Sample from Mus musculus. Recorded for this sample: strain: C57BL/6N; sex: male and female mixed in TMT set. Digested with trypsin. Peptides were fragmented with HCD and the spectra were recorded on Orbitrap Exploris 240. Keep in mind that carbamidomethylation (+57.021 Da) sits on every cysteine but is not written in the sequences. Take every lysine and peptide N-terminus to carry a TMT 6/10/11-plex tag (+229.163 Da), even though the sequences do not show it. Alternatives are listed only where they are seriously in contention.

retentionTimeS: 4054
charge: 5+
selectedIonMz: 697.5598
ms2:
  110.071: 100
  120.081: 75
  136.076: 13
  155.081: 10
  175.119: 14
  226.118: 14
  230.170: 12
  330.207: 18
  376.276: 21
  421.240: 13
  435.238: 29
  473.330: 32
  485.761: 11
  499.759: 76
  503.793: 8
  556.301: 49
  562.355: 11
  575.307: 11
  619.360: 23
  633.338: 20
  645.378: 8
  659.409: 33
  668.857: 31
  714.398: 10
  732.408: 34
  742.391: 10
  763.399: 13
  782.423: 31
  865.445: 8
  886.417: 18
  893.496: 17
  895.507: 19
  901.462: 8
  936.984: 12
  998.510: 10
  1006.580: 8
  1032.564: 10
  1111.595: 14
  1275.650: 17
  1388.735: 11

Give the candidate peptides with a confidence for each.
SGTIGSHELPGAFEAAGFHLNEHLYSMIIR, probability 99%

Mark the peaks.
110.071 -> immonium H | 499.759 -> b8++ | 120.081 -> immonium F | 556.301 -> b9++ | 732.408 -> b6+ | 782.423 -> y6+ | 668.857 -> b12++ | 435.238 -> b7++ | 619.360 -> y5+ | 633.338 -> b11++ | 895.507 -> y7+ | 1275.650 -> y10+ | 1111.595 -> b9+ | 226.118 -> int(PGA) | 175.119 -> y1+ | 763.399 -> y12++ | 136.076 -> immonium Y | 230.170 -> tag ion | 1388.735 -> y11+ | 742.391 -> b13++ | 998.510 -> b8+ | 155.081 -> int(PG) | 1032.564 -> y8+ | 714.398 -> b6-H2O+ | 865.445 -> y14++ | 901.462 -> b24+++ | 645.378 -> b5+

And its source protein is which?
Calpain small subunit 1 (Capns1, O88456), residues 186 to 215.

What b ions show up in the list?
b5, b6, b7, b8, b9, b11, b12, b13 and b24.